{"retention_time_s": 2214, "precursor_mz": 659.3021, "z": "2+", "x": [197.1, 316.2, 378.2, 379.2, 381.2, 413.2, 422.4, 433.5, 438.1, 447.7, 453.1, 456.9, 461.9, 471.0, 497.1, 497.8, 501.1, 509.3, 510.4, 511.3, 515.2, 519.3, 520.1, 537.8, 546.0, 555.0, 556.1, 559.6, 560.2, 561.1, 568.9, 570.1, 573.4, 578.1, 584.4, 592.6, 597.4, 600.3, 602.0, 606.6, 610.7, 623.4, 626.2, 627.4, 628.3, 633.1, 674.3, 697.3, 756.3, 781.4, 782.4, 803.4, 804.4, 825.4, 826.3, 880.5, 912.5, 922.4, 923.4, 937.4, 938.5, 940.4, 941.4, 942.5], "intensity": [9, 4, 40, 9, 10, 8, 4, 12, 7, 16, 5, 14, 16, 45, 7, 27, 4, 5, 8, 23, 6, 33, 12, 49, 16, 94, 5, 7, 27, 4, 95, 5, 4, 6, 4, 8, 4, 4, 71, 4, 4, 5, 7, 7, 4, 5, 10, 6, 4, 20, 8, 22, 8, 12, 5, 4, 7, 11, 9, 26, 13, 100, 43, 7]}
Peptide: DGAHGVHEHPVY
Estimated probability: 0.99
Molecular formula: C58H80N18O18; Intensity explained: 60%; Bonds covered: 10 of 11; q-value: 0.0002; Protein: Zinc-regulated transporter 1 (zrt1, O94639); Residues: 191-202; Taxon: Schizosaccharomyces pombe
Interpreted peaks: 378.2 is y3+; 515.2 is y4+; 781.4 is y6+; 880.5 is y7+; 937.4 is y8+; 537.8 is y9++; 573.4 is y10++; 602.0 is y11++; 381.2 is b4+; 438.1 is b5+; 674.3 is b7+; 803.4 is b8+; 940.4 is b9+; 471.0 is b9++; 568.9 is b11++; 626.2 is y5-H2O+; 922.4 is b9-H2O+; 509.3 is a6+; 912.5 is a9+; 519.3 is b6-H2O+ or b10++; 379.2 is y3+ isotope; 782.4 is y6+ isotope; 804.4 is b8+ isotope; 938.5 is y8+ isotope; 941.4 is b9+ isotope

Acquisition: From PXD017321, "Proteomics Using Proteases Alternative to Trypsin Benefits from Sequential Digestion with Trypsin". Sample: Schizosaccharomyces pombe OY26. Sample details: strain: oy26; material: whole cell lysate; extract: in-gel digest with AspN. Peptides were generated by digestion with Asp-N. Measured on LTQ Orbitrap Elite (CID). Fragments were measured at unit resolution, so match them within 0.5 m/z.